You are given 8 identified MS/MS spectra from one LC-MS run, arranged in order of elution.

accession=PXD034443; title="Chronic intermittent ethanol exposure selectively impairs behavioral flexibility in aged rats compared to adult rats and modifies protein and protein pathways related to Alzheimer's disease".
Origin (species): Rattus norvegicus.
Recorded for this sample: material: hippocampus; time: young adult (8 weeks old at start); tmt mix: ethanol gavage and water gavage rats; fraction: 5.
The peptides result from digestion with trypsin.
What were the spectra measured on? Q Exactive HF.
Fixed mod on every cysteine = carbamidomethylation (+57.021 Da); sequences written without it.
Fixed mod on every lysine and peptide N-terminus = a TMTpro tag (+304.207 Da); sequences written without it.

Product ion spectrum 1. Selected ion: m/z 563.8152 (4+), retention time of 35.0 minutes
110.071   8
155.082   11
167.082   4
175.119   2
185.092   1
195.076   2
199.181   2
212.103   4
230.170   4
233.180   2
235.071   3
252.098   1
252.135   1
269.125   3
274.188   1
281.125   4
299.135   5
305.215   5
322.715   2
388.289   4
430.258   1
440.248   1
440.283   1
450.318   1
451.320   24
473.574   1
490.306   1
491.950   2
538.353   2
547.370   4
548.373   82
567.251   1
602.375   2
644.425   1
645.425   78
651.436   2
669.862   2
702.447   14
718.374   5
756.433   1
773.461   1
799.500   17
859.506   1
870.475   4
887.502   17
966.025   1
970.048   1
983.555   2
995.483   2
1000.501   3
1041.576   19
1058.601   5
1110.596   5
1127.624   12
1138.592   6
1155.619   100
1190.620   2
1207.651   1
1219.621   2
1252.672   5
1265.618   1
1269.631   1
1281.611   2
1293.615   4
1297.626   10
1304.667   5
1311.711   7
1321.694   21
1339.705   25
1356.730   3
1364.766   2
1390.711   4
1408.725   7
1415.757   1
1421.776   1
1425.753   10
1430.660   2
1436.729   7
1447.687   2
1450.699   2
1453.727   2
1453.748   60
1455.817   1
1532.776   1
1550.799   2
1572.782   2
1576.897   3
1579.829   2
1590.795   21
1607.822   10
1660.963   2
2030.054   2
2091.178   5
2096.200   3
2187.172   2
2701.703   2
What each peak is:
451.320 → y(1)
548.373 → y(2)
645.425 → y(3)
702.447 → y(4)
799.500 → y(5)
773.461 → b(4)
887.502 → b(5)
1041.576 → b(7)
1155.619 → b(8)
1252.672 → b(9)
1339.705 → b(10)
1453.748 → b(11)
1550.799 → b(12)
1607.822 → b(13)
983.555 → y(7)-NH3
756.433 → b(4)-NH3
870.475 → b(5)-NH3
1138.592 → b(8)-NH3
1321.694 → b(10)-H2O
1436.729 → b(11)-NH3
718.374 → b(11)-H2O^2
1590.795 → b(13)-NH3
859.506 → a(5)
1127.624 → a(8)
1311.711 → a(10)
1425.753 → a(11)
1579.829 → a(13)
155.082 → internal PG
167.082 → internal PS-H2O
185.092 → internal PS
212.103 → internal PN
252.135 → internal PGP
269.125 → internal NPG
281.125 → internal NPS-H2O
299.135 → internal NPS
567.251 → internal PGNPSN
305.215 → intact tag
Suggested sequence: RTPNNPGNPSNPGPPK
Certainty: high, 99%
Formula: C85[13C]14H160N26[15N]4O29
Mass error: -0.1 ppm
Backbone bonds with an ion: 11 of 15
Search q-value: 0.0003

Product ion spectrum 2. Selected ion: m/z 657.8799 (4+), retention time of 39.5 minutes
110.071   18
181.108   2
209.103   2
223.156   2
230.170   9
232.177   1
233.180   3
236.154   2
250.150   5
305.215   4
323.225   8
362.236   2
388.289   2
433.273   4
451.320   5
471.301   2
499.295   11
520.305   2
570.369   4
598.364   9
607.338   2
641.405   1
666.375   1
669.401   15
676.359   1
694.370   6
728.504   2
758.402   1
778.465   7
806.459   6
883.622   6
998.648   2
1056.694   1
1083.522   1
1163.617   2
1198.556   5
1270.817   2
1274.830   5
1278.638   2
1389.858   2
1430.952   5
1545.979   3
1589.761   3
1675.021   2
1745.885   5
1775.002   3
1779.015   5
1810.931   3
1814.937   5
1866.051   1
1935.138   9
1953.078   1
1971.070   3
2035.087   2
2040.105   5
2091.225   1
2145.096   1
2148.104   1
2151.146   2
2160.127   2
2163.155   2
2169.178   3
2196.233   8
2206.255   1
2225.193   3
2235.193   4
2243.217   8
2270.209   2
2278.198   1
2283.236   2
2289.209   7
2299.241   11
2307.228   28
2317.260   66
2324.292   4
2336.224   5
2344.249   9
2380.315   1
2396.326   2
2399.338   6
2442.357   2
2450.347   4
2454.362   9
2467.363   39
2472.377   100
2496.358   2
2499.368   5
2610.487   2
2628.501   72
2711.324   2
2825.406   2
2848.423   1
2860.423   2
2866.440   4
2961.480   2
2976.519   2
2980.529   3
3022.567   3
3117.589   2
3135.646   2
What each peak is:
451.320 → y(1)
883.622 → y(2)
998.648 → y(3)
1430.952 → y(4)
1545.979 → y(5)
1675.021 → y(6)
1935.138 → y(8)
2196.233 → y(11)
433.273 → b(1)
520.305 → b(2)
607.338 → b(3)
694.370 → b(4)
1083.522 → b(7)
1198.556 → b(8)
1745.885 → b(10)
676.359 → b(4)-H2O
666.375 → a(4)
2628.501 → p
305.215 → intact tag
Suggested sequence: QSSSPYEDKDKK
Certainty: fairly high, 90%
Formula: C91[13C]28H194N20[15N]8O36
Mass error: -0.3 ppm
Backbone bonds with an ion: 10 of 11
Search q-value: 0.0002

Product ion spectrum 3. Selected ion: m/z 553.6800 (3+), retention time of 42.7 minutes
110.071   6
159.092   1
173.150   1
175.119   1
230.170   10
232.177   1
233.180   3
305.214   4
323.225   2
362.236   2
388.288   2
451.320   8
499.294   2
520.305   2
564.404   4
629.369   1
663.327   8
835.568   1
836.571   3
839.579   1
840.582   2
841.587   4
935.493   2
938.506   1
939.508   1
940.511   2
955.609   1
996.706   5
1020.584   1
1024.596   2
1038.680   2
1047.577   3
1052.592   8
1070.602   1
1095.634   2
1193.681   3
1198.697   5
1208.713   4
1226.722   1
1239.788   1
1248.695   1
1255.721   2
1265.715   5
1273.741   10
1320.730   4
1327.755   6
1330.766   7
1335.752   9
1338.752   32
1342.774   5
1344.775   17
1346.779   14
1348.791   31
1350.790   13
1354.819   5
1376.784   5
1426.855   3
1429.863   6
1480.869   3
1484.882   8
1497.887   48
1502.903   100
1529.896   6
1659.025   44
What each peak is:
451.320 → y(1)
564.404 → y(2)
996.706 → y(3)
362.236 → b(1)
663.327 → b(4)
1095.634 → b(5)
1208.713 → b(6)
520.305 → a(3)
1659.025 → p
305.214 → intact tag
Suggested sequence: GGEDKLK
Certainty: fairly high, 90%
Formula: C55[13C]21H130N12[15N]6O21
Mass error: -0.2 ppm
Backbone bonds with an ion: 4 of 6
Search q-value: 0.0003

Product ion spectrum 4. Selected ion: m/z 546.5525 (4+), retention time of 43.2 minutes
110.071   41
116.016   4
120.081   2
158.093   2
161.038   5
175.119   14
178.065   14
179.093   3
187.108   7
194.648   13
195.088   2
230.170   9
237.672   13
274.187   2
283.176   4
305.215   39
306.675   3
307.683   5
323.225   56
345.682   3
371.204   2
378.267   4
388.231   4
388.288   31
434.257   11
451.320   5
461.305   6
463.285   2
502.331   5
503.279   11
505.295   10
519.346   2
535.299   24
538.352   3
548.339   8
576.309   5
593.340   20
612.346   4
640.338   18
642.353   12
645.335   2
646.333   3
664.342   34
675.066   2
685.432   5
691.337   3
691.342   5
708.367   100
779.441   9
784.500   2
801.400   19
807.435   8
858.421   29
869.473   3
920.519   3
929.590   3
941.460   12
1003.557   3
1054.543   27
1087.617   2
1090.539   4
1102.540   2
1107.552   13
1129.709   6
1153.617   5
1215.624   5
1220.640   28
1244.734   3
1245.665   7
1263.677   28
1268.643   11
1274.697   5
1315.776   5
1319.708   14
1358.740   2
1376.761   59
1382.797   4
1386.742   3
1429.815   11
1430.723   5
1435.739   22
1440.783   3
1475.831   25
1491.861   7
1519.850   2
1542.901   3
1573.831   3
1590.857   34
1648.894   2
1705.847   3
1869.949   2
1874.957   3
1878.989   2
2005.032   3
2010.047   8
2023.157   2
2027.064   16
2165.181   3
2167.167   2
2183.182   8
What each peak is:
175.119 → y(1)
274.187 → y(2)
388.231 → y(3)
535.299 → y(4)
664.342 → y(5)
801.400 → y(6)
858.421 → y(7)
1382.797 → b(7)
1519.850 → b(8)
1648.894 → b(9)
158.093 → y(1)-NH3
371.204 → y(3)-NH3
646.333 → y(5)-H2O
941.460 → y(8)-H2O
1054.543 → y(9)-H2O
1153.617 → y(10)-H2O
1268.643 → y(11)-H2O
1491.861 → a(8)
2183.182 → p
110.071 → imm H
120.081 → imm F
305.215 → intact tag
Suggested sequence: CKDVLTGHEFNVR
Certainty: high, 99%
Formula: C83[13C]14H157N23[15N]4O27S
Mass error: -0.2 ppm
Backbone bonds with an ion: 7 of 12
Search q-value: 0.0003

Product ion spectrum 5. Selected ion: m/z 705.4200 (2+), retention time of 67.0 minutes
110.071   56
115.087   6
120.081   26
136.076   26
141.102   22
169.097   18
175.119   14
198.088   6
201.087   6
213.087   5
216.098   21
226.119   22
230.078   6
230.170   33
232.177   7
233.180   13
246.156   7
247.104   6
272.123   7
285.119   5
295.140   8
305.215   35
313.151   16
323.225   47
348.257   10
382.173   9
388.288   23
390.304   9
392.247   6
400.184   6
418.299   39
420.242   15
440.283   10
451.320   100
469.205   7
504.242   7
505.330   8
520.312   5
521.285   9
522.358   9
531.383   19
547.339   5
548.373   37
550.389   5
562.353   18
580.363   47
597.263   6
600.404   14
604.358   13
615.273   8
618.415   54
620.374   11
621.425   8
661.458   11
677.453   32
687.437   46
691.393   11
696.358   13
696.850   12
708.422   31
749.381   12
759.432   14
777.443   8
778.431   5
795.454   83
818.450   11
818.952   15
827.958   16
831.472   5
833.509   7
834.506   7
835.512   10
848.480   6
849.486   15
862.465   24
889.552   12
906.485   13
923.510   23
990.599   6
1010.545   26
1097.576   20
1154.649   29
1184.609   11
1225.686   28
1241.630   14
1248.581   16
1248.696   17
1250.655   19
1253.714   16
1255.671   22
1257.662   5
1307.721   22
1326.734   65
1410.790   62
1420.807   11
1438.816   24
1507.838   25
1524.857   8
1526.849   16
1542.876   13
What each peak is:
451.320 → y(1)
548.373 → y(2)
661.458 → y(3)
889.552 → y(5)
990.599 → y(6)
420.242 → b(1)
521.285 → b(2)
749.381 → b(4)
862.465 → b(5)
392.247 → a(1)
305.215 → intact tag
Suggested sequence: DTPMLPK
Certainty: fairly high, 90%
Formula: C51[13C]14H110N10[15N]4O17S
Mass error: +0.7 ppm
Backbone bonds with an ion: 5 of 6
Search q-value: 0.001
Probably mixed in: LSGQSAISTQPDAVK [z=3] - b(2) 505.330, y(2) 550.389, b(3) 562.353, y(3) 621.425, b(5) 777.443, y(5) 833.509, b(6) 848.480, y(11) 1420.807

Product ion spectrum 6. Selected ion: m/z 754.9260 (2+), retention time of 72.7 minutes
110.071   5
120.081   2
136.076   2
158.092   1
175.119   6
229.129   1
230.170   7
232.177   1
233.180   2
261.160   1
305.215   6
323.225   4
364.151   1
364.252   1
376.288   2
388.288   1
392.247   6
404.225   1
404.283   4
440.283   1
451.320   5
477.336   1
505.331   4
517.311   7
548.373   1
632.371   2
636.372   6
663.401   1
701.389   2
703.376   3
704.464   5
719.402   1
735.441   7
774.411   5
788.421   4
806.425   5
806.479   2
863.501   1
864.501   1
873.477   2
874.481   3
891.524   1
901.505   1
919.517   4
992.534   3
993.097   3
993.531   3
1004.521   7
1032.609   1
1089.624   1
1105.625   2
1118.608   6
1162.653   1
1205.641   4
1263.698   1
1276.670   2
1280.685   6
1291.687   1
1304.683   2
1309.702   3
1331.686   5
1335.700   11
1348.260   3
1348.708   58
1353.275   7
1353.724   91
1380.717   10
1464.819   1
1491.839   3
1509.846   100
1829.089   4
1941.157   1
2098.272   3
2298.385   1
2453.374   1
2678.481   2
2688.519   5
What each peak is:
175.119 → y(1)
404.225 → y(4)
517.311 → y(5)
703.376 → y(7)
774.411 → y(8)
873.477 → y(9)
1004.521 → y(10)
392.247 → b(1)
505.331 → b(2)
636.372 → b(3)
735.441 → b(4)
806.479 → b(5)
863.501 → b(6)
992.534 → b(7)
1105.625 → b(8)
1162.653 → b(9)
1263.698 → b(10)
158.092 → y(1)-NH3
229.129 → y(2)-NH3
364.252 → a(1)
477.336 → a(2)
305.215 → intact tag
864.501 → b(6) isotope
Suggested sequence: SIMVAGELGTAR
Certainty: fairly high, 90%
Formula: C58[13C]7H114N16[15N]2O20S
Mass error: +1.4 ppm
Backbone bonds with an ion: 11 of 11
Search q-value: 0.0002

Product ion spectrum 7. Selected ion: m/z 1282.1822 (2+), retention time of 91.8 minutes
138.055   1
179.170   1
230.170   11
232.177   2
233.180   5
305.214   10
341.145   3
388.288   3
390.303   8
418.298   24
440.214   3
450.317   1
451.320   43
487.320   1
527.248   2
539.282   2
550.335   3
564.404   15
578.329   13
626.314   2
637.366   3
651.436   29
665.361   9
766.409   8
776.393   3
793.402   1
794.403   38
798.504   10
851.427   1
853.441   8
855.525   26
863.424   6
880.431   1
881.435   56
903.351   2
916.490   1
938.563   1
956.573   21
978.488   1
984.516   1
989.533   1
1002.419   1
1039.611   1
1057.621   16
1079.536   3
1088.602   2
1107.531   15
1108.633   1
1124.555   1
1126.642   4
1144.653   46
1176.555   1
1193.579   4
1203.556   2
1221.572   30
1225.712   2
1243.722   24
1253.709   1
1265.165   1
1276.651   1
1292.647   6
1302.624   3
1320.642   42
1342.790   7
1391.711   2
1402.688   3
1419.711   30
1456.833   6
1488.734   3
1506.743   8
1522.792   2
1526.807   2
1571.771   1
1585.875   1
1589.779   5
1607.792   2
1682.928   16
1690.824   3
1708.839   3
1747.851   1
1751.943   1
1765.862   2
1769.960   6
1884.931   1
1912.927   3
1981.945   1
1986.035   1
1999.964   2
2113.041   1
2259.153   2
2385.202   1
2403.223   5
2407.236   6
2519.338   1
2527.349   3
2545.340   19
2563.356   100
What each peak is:
451.320 → y(1)
564.404 → y(2)
651.436 → y(3)
798.504 → y(4)
855.525 → y(5)
956.573 → y(6)
1057.621 → y(7)
1144.653 → y(8)
1243.722 → y(9)
1342.790 → y(10)
1456.833 → y(11)
1585.875 → y(12)
1682.928 → y(13)
1769.960 → y(14)
1986.035 → y(16)
418.298 → b(1)
578.329 → b(2)
665.361 → b(3)
794.403 → b(4)
881.435 → b(5)
978.488 → b(6)
1107.531 → b(7)
1221.572 → b(8)
1320.642 → b(9)
1419.711 → b(10)
1506.743 → b(11)
1607.792 → b(12)
1708.839 → b(13)
1765.862 → b(14)
1912.927 → b(15)
1999.964 → b(16)
2113.041 → b(17)
938.563 → y(6)-H2O
1039.611 → y(7)-H2O
1126.642 → y(8)-H2O
1225.712 → y(9)-H2O
1751.943 → y(14)-H2O
984.516 → y(16)-H2O^2
776.393 → b(4)-H2O
863.424 → b(5)-H2O
1203.556 → b(8)-H2O
1302.624 → b(9)-H2O
1402.688 → b(10)-NH3
1488.734 → b(11)-H2O
1589.779 → b(12)-H2O
1690.824 → b(13)-H2O
1747.851 → b(14)-H2O
1981.945 → b(16)-H2O
390.303 → a(1)
550.335 → a(2)
637.366 → a(3)
766.409 → a(4)
853.441 → a(5)
1079.536 → a(7)
1193.579 → a(8)
1292.647 → a(9)
1391.711 → a(10)
1884.931 → a(15)
2563.356 → p
341.145 → internal PEN
440.214 → internal PENV
539.282 → internal PENVV
626.314 → internal PENVVS
305.214 → intact tag
Suggested sequence: LCSESPENVVSTTGFSIK
Certainty: high, 99%
Formula: C99[13C]14H185N23[15N]4O37S
Mass error: +0.1 ppm
Backbone bonds with an ion: 17 of 17
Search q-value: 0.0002

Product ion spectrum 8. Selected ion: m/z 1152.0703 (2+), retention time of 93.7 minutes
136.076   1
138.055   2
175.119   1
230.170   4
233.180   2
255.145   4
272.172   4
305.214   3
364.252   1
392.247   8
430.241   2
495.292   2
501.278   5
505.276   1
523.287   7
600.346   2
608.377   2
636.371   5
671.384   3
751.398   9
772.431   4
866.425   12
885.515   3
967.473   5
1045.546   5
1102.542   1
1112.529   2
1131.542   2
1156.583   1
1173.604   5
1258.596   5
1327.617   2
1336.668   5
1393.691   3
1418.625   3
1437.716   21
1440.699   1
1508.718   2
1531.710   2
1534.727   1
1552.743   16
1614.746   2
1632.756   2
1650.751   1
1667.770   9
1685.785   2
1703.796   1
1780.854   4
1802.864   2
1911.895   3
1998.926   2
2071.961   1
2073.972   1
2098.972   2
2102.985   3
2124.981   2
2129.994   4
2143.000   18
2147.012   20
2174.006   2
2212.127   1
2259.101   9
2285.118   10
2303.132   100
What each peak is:
175.119 → y(1)
272.172 → y(2)
430.241 → y(4)
501.278 → y(5)
600.346 → y(6)
671.384 → y(7)
772.431 → y(8)
885.515 → y(9)
1045.546 → y(10)
1173.604 → y(11)
1336.668 → y(12)
1437.716 → y(13)
1552.743 → y(14)
1667.770 → y(15)
1780.854 → y(16)
1911.895 → y(17)
392.247 → b(1)
523.287 → b(2)
636.371 → b(3)
751.398 → b(4)
866.425 → b(5)
967.473 → b(6)
1258.596 → b(8)
1418.625 → b(9)
1531.710 → b(10)
1632.756 → b(11)
1703.796 → b(12)
1802.864 → b(13)
255.145 → y(2)-NH3
1156.583 → y(11)-NH3
1534.727 → y(14)-H2O
1650.751 → y(15)-NH3
505.276 → b(2)-H2O
1112.529 → b(7)-H2O
1614.746 → b(11)-H2O
1685.785 → b(12)-H2O
364.252 → a(1)
495.292 → a(2)
608.377 → a(3)
2303.132 → p
136.076 → imm Y
305.214 → intact tag
Suggested sequence: SMIDDTYQCLTAVAGTPR
Certainty: high, 99%
Formula: C91[13C]7H160N24[15N]2O33S2
Mass error: +0.1 ppm
Backbone bonds with an ion: 16 of 17
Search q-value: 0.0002